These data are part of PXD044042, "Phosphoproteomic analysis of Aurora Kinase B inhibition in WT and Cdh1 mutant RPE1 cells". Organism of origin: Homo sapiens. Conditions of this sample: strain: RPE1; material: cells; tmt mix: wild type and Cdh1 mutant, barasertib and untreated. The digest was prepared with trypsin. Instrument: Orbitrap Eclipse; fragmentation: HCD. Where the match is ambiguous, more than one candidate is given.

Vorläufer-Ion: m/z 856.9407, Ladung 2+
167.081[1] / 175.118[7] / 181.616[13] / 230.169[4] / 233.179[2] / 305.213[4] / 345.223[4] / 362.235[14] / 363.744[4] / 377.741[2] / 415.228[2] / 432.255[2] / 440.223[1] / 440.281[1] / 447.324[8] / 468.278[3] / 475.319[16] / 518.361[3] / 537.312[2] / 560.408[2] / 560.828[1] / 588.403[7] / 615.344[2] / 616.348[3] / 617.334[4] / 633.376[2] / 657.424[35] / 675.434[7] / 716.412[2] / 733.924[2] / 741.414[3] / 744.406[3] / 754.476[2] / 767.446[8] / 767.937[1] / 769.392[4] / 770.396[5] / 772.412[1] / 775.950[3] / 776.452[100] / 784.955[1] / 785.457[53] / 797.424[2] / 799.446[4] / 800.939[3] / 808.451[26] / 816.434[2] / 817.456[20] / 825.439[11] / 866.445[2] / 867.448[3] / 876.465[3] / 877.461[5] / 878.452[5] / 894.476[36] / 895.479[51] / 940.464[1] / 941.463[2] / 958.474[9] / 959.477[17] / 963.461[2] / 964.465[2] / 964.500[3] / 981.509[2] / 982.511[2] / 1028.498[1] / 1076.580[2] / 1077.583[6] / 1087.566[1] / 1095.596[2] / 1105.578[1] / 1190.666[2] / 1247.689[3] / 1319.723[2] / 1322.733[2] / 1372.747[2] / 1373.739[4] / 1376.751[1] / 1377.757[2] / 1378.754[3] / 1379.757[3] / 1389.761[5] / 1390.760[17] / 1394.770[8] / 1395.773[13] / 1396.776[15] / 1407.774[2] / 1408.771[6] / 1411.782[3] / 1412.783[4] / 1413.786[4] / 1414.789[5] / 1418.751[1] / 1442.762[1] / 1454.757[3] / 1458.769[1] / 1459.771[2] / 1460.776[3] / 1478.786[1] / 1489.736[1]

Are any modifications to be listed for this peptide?
Yes, the peptide carries a TMTpro tag on the N-terminus, phosphorylation on S4 and oxidation on M7.

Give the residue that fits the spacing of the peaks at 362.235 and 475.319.
Observed 113.084, residue mass 113.084, matched to leucine or isoleucine (L/I).

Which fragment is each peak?
ion	m/z
y1+ +R	175.118
y3+ +GL	345.223
y4+ +S	432.255
y6+ +GQ	617.334
y9+ +PPM[+15.9949]	958.474
b1+ +[+304.2071]-G	362.235
b2+ +L	475.319
b3+ +L	588.403
y4-NH3+	415.228
y8-CH4SO+	797.424
y9-CH4SO+	894.476
y9-H2O+	940.464
b4-H3PO4+	657.424
b5-H3PO4+	754.476
a2+	447.324
a3+	560.408
cleaved tag	305.213

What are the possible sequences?
[+304.2071]-GLLS[+79.9663]PPM[+15.9949]GQSGLR [0.99]

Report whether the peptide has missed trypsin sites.
There are none.